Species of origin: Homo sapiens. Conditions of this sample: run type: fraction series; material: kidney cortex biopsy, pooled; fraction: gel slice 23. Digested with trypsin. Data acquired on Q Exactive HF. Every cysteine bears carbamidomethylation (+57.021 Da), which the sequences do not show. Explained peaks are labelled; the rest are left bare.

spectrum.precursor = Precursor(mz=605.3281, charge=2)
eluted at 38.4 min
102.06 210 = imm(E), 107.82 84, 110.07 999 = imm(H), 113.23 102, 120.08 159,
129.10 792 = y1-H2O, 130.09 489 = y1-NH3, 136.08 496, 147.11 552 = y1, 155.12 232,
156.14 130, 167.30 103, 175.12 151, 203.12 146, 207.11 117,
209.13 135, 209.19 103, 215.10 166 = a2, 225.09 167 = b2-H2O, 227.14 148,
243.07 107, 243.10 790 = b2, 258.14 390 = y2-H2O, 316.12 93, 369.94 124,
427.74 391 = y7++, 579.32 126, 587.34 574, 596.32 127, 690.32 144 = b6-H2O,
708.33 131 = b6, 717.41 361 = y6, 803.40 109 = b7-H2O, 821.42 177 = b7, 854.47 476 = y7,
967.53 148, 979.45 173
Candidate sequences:
* [Acetyl]-EAIHSQLLEK (prob. 0.75)